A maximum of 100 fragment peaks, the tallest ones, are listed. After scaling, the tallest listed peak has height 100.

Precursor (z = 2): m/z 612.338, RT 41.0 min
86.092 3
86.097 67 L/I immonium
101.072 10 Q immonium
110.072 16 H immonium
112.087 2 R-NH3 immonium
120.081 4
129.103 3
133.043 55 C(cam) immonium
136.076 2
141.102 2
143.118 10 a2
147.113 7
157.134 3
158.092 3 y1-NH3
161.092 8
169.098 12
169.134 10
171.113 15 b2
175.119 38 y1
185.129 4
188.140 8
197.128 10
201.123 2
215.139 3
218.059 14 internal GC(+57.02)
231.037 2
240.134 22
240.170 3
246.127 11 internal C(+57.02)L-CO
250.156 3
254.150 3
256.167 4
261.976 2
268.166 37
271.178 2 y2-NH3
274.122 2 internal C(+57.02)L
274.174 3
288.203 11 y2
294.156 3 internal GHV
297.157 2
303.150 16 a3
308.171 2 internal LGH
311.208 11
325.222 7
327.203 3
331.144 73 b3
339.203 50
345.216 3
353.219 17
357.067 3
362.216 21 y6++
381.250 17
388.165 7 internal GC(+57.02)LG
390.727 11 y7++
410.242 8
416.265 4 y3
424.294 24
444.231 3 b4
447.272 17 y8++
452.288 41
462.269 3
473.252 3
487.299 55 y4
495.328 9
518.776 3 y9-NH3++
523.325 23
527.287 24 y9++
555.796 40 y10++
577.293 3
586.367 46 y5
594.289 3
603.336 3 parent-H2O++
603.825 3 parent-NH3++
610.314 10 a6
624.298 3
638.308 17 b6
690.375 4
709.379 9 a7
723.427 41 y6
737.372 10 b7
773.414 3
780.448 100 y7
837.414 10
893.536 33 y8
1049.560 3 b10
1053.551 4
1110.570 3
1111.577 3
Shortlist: {"LGC(+57.02)LGHVAQLR": "99%"}
Bond coverage: 10 of 10
Protein: tRNA pseudouridine synthase B (truB, A1B5U1)
Residues: 189-199
Taxon: Paracoccus denitrificans
Precursor neutral mass: 1222.661 Da
Stretches of unproven order: none

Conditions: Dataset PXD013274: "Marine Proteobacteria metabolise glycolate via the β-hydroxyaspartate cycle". The origin of the sample is Paracoccus denitrificans PD1222. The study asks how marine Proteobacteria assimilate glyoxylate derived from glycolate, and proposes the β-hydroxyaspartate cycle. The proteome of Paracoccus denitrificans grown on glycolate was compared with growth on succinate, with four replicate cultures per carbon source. Sample conditions: strain: PD1222; material: cells; time: mid-exponential phase; extract: SDS lysate, tryptic peptides (SP3). Proteins were subjected to digestion with trypsin. These spectra were measured on Q Exactive.